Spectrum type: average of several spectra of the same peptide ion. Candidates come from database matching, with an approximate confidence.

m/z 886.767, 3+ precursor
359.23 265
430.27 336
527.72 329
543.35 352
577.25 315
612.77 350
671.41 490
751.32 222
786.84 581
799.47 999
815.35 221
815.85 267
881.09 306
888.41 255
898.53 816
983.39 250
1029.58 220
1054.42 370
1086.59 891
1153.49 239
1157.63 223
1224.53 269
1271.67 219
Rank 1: GC[Carbamidomethyl]SQGHNEIAVAYNAGMVQQLAALR
Estimated confidence: confident
Close rivals: none
Modified residues: carbamidomethylation on C2 | Theoretical neutral mass: 2657.2802 Da | Bonds covered: 14 of 24 | Order not shown by the fragments: G1-I9, A23-R25
Ion assignments: 799.47: y7, 1086.59: y10, 898.53: y8, 786.84: b15 2+, 671.41: y6, 1054.42: b10, 543.35: y5, 612.77: b12 2+, 430.27: y4, 527.72: b10 2+, 577.25: b11 2+, 881.09: prec-NH3 3+, 1224.53: b12, 815.85: b16 2+ isotope, 359.23: y3, 983.39: b9, 1153.49: b11, 1157.63: y11, 751.32: b14 2+, 815.35: b16 2+, 1029.58: y9, 1271.67: y12

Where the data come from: The sample comes from Zea mays. Method used for fragmentation: CID.